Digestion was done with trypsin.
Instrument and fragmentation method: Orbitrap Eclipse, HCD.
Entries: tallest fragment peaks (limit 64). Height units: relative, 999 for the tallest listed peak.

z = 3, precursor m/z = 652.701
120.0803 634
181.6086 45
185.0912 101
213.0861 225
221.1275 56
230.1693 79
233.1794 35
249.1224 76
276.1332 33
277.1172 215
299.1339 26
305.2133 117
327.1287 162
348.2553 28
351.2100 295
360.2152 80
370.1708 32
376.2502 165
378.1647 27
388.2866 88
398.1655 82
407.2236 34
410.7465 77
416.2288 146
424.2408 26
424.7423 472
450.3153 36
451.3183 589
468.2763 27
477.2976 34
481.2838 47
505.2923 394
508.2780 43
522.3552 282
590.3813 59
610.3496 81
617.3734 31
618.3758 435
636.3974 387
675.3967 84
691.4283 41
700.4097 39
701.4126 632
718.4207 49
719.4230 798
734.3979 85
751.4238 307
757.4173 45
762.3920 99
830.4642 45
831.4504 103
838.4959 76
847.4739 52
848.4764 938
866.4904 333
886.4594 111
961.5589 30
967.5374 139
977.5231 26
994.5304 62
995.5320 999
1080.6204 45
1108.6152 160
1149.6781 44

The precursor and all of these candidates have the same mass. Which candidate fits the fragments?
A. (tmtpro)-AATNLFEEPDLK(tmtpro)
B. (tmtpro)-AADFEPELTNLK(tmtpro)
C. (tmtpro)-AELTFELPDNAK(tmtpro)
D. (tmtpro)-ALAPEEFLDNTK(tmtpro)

It is C, (tmtpro)-AELTFELPDNAK(tmtpro).

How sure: 99%
Peak identities: imm. F = 120.0803 | PD-CO internal = 185.0912 | PD internal = 213.0861 | TF-CO internal = 221.1275 | TF internal = 249.1224 | FE internal = 277.1172 | tag ion = 305.2133 | PDN internal = 327.1287 | a1+ = 348.2553 | b1+ = 376.2502 | TFE internal = 378.1647 | PDNA internal = 398.1655 | y5-NH3++ = 416.2288 | y5++ = 424.7423 | y1+ = 451.3183 | a2+ = 477.2976 | y6++ = 481.2838 | b2+ = 505.2923 | y2+ = 522.3552 | a3+ = 590.3813 | b3+ = 618.3758 | y3+ = 636.3974 | a4+ = 691.4283 | b4-H2O+ = 701.4126 | b4+ = 719.4230 | y4-NH3+ = 734.3979 | y4+ = 751.4238 | y5-H2O+ = 830.4642 | y5-NH3+ = 831.4504 | a5+ = 838.4959 | y5+ = 848.4764 | b5+ = 866.4904 | y6+ = 961.5589 | a6+ = 967.5374 | b6-H2O+ = 977.5231 | b6+ = 995.5320 | a7+ = 1080.6204 | b7+ = 1108.6152